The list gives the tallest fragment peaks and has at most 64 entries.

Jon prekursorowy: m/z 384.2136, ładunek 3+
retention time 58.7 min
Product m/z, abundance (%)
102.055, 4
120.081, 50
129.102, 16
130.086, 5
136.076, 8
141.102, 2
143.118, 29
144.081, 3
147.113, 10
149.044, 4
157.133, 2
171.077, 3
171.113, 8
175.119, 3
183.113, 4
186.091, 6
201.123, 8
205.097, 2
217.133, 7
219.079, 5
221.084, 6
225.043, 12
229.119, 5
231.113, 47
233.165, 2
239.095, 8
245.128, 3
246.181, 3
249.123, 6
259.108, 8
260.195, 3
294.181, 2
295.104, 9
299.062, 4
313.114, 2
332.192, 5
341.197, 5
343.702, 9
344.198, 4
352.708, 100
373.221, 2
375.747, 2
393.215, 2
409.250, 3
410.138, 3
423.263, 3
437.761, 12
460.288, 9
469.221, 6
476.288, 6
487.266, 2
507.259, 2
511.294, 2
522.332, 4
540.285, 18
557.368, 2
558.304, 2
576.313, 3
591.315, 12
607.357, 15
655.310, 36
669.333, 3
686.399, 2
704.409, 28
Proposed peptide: EFGLPFKNAK
Probability: 99%
Elemental formula: C55H83N13O14 | Calculated monoisotopic mass: 1149.6182 Da | Error: +0.6 ppm | Explained intensity: 58% | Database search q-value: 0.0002 | Measured neutral mass: 1149.619 Da
Ions assigned:
352.708 → y6++
120.081 → imm(F)
143.118 → int GL-CO
704.409 → y6
129.102 → y1-H2O
607.357 → y5
437.761 → y8++
147.113 → y1
460.288 → y4
259.108 → b2-H2O
171.113 → int GL
201.123 → y2-NH3
217.133 → int PF-CO
249.123 → a2
332.192 → y3
130.086 → y1-NH3
341.197 → y9+++
344.198 → y6-NH3++
102.055 → a1
245.128 → int PF
409.250 → y7++
558.304 → int PFKNA
511.294 → y9++
373.221 → int PFK
487.266 → int PFKN
205.097 → int FG

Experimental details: Digestion protease: trypsin. Measured on Orbitrap Exploris 480 (HCD).